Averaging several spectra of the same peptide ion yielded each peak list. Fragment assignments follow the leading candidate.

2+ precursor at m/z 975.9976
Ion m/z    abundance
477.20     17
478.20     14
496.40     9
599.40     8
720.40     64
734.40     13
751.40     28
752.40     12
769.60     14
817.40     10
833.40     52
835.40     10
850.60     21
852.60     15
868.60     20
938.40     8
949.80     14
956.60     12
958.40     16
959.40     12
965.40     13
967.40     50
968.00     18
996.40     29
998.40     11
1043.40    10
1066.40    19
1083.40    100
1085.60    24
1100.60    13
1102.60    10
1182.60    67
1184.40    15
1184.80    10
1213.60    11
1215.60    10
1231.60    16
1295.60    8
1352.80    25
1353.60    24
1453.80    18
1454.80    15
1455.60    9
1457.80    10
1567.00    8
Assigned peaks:
477.20	y4
720.40	y6 +NE
833.40	y7 +L
996.40	y8 +Y
1083.40	y9 +S
1182.60	y10 +V
1295.60	y11 +I
1352.80	y12 +G
1453.80	y13 +T
1567.00	y14 +L
599.40	b6
769.60	b8 +GI
868.60	b9 +V
1231.60	b12 +SYL
751.40	b8-H2O
850.60	b9-H2O
938.40	b10-NH3
1100.60	b11-H2O
1213.60	b12-H2O
1457.80	b14-NH3
967.40	precursor-H2O^2
1454.80	y13 isotope
Sequence: AGQQLTGIVSYLNESQSR [0.99]
Chemical formula: C82H135N25O30 | Bonds covered: 10 of 17

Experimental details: Taxon: Danio rerio. Tandem mass spectra were obtained by CID. Fragments were measured at unit resolution, so match them within 0.5 m/z.